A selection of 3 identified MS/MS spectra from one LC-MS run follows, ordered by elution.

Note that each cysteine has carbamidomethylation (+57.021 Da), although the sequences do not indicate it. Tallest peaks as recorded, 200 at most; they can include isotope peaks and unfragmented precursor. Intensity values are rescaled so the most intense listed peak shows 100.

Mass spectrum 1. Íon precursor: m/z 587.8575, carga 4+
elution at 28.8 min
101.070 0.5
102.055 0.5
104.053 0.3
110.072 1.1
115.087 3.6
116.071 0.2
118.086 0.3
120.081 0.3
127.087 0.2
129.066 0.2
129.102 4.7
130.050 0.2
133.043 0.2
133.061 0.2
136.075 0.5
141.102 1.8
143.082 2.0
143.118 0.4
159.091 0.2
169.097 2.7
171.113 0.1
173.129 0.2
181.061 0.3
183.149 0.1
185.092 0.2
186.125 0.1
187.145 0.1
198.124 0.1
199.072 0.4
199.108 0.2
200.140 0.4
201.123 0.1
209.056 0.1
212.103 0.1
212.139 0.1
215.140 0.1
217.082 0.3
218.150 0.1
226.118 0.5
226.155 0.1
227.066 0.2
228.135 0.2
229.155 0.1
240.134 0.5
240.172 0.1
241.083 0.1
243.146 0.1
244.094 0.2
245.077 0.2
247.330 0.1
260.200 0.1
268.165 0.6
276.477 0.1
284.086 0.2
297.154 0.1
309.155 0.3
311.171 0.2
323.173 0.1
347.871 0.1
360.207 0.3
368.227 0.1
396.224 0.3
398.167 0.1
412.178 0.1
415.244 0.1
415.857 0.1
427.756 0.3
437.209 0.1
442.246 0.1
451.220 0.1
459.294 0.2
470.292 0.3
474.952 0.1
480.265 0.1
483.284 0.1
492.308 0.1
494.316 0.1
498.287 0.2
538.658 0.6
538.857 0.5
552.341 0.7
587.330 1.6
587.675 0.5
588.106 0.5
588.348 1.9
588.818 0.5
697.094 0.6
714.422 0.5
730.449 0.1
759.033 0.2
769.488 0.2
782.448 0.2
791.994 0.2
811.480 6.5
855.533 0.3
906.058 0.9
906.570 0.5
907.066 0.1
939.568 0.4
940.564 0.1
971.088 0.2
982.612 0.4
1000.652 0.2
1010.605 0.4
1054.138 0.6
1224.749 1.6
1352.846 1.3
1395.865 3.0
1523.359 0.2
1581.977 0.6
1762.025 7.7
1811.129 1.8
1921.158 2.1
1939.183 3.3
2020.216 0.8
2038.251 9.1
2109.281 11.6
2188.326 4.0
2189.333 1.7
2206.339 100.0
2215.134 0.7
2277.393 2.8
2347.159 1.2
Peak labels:
| m/z | ion |
|---|---|
| 101.070 | immonium Q |
| 115.087 | a2 |
| 118.086 | y1 |
| 141.102 | int(AP-CO) |
| 143.082 | b2 |
| 143.118 | int(AV-CO) |
| 169.097 | int(AP) |
| 171.113 | int(AV) |
| 187.145 | int(TL-CO) |
| 200.140 | int(AK) |
| 212.103 | int(PN) |
| 212.139 | a3 |
| 215.140 | int(TL) |
| 226.155 | int(KP) |
| 228.135 | int(VQ) |
| 240.134 | b3 |
| 268.165 | int(PAV) |
| 311.171 | b4 |
| 396.224 | int(PAVQ) |
| 459.294 | int(TKTK) |
| 470.292 | y8++ |
| 494.316 | y13+++ |
| 552.341 | y20++++ |
| 714.422 | y6 |
| 811.480 | y7 |
| 855.533 | y15++ |
| 906.058 | y16++ |
| 939.568 | y8 |
| 940.564 | y8 M+1 |
| 1010.605 | y9 |
| 1224.749 | y11 |
| 1352.846 | y12 |
| 1581.977 | y14 |
| 1811.129 | y16 |
| 1921.158 | y17-H2O |
| 1939.183 | y17 |
| 2038.251 | y18 |
| 2109.281 | y19 |
| 2188.326 | y20-H2O |
| 2189.333 | y20-H2O M+1 |
| 2206.339 | y20 |
| 2277.393 | y21 |
Best hit: AAPAVQTKTKKTLAKPNIRNVV
Certainty: fairly high
Theoretical neutral mass: 2347.4063 Da
Error: -2.3 ppm
Observed mass: 2347.401 Da

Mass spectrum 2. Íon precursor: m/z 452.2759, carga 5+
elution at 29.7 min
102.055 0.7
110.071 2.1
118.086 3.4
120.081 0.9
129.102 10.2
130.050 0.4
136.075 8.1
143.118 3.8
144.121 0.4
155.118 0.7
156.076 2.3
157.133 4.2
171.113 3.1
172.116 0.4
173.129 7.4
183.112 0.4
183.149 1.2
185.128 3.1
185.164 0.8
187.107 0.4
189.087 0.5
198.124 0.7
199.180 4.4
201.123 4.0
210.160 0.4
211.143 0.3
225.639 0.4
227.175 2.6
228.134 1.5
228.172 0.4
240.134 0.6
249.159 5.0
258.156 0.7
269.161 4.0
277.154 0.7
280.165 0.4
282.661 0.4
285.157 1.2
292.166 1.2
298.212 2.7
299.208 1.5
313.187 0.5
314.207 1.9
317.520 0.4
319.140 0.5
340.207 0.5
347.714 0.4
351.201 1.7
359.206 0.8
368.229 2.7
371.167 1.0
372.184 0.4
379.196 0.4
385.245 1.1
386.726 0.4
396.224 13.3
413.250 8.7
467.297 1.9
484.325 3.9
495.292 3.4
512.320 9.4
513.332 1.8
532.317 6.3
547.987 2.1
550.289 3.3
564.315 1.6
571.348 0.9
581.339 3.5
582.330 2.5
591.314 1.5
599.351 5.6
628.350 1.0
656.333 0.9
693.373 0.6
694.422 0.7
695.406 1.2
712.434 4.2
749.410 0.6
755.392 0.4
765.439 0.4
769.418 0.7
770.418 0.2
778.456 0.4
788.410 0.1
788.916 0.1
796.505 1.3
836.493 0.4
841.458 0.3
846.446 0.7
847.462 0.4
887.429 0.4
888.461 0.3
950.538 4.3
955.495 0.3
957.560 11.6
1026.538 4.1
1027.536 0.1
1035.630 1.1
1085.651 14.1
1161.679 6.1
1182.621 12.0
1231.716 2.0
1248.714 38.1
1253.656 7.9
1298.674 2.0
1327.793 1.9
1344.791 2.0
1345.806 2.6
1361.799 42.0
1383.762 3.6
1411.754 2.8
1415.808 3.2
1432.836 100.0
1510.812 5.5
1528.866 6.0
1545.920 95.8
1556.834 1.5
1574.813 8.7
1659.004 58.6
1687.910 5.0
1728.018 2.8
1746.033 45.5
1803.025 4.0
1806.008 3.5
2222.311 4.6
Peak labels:
| m/z | ion |
|---|---|
| 102.055 | immonium E |
| 136.075 | immonium Y |
| 143.118 | int(VA-CO) |
| 144.121 | int(VA-CO) M+1 |
| 157.133 | int(LA-CO) |
| 171.113 | int(VA) |
| 172.116 | int(VA) M+1 |
| 173.129 | int(SL-CO) |
| 183.112 | int(SL-H2O) |
| 185.128 | int(LA) |
| 187.107 | int(VS) |
| 198.124 | b4-H2O++ |
| 199.180 | int(LL-CO) |
| 201.123 | int(SL) |
| 210.160 | b2-H2O |
| 211.143 | b2-NH3 |
| 227.175 | int(LL) |
| 228.172 | b2 |
| 249.159 | int(LY-CO) |
| 258.156 | y4++ |
| 277.154 | int(LY) |
| 285.157 | int(VAN) |
| 292.166 | int(YK) |
| 298.212 | int(LLA) |
| 299.208 | b3 |
| 314.207 | int(SLL) |
| 347.714 | b7-H2O++ |
| 359.206 | y3 |
| 372.184 | int(ANVS) |
| 385.245 | int(SLLA) |
| 386.726 | y6++ |
| 396.224 | b4-NH3 |
| 413.250 | b4 |
| 484.325 | a5 |
| 495.292 | b5-NH3 |
| 512.320 | b5 |
| 581.339 | b6-H2O |
| 599.351 | b6 |
| 694.422 | b7-H2O |
| 695.406 | b7-NH3 |
| 712.434 | b7 |
| 957.560 | y8 |
| 1085.651 | y9 |
| 1248.714 | y10 |
| 1361.799 | y11 |
| 1415.808 | y12-NH3 |
| 1432.836 | y12 |
| 1545.920 | y13 |
| 1659.004 | y14 |
| 1728.018 | y15-H2O |
| 1746.033 | y15 |
Best hit: KVANVSLLALYKGKKERPRS
Certainty: high
Theoretical neutral mass: 2256.3430 Da
Error: +0.0 ppm
Observed mass: 2256.343 Da

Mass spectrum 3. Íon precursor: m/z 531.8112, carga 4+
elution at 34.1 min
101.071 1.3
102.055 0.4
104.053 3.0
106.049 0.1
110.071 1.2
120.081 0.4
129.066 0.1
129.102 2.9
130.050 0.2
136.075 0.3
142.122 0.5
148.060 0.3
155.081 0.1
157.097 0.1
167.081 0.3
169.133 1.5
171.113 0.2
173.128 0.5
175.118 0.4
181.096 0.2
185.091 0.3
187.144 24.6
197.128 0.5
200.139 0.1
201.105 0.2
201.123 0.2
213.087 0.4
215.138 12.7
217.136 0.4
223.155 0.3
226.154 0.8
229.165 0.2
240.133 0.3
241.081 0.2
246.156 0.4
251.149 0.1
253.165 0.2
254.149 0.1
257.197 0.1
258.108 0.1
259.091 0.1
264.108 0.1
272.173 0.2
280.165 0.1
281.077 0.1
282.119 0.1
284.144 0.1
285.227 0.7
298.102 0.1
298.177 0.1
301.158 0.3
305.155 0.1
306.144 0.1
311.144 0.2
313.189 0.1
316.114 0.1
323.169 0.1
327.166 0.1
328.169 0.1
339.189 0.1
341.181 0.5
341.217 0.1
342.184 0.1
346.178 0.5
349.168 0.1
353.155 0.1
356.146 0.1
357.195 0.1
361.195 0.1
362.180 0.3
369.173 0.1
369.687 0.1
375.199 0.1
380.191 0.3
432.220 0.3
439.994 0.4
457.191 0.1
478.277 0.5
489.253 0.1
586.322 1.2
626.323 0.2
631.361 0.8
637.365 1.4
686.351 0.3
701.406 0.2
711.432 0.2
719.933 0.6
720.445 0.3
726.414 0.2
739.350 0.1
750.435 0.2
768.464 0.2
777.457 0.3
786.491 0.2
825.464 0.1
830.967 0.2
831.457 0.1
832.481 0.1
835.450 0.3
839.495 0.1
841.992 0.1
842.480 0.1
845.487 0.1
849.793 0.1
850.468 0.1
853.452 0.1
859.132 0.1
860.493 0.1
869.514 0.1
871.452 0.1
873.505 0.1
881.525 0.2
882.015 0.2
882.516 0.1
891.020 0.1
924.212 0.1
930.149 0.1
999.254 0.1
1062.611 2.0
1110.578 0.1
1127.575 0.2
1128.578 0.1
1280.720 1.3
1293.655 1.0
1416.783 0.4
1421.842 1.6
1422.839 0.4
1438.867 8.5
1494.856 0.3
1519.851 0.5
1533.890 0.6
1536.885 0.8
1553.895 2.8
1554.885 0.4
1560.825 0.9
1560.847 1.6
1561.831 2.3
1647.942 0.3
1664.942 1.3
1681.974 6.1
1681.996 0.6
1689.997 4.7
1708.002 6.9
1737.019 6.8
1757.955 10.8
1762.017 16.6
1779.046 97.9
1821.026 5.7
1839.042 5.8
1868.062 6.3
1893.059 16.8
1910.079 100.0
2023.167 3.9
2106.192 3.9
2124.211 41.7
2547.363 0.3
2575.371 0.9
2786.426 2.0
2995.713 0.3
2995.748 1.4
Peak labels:
| m/z | ion |
|---|---|
| 101.071 | immonium Q |
| 102.055 | immonium E |
| 104.053 | immonium M |
| 187.144 | a2 |
| 197.128 | b2-H2O |
| 215.138 | b2 |
| 226.154 | int(PK) |
| 246.156 | y2 |
| 328.169 | b3-H2O |
| 341.181 | int(PKD) |
| 342.184 | int(IMP) |
| 346.178 | b3 |
| 357.195 | int(MPK) |
| 375.199 | y3 |
| 432.220 | y4 |
| 478.277 | y16++++ |
| 637.365 | y16+++ |
| 686.351 | b6 |
| 701.406 | y6 |
| 719.933 | y12++ |
| 777.457 | y13++ |
| 839.495 | y7-H2O |
| 1062.611 | precursor++ |
| 1421.842 | y12-NH3 |
| 1422.839 | y12-NH3 M+1 |
| 1438.867 | y12 |
| 1553.895 | y13 |
| 1554.885 | y13 M+1 |
| 1681.974 | y14 |
| 1762.017 | y15-NH3 |
| 1779.046 | y15 |
| 1893.059 | y16-NH3 |
| 1910.079 | y16 |
| 2023.167 | y17 |
| 2124.211 | precursor |
Best hit: TIMPKDIQLARRIRGERA
Certainty: fairly high
Theoretical neutral mass: 2123.2110 Da
Error: +2.2 ppm
Observed mass: 2123.216 Da

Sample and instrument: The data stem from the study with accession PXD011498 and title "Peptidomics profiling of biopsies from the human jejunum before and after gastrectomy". The sample was taken from Homo sapiens. Biopsies were homogenised in 6 M guanidine HCl, proteins were precipitated with 80% acetonitrile, and peptides were cleaned by HLB micro-elution SPE, then reduced and alkylated. Nano/normal-flow LC-MS/MS ran on a Q Exactive Plus with data-dependent acquisition; peptides were identified in Peaks. Recorded for this sample: material: jejunum biopsy tissue; extract: peptides, guanidine HCl homogenate, acetonitrile precipitation, HLB solid phase extraction, reduced and alkylated. Digestion: none; peptides measured without protease treatment.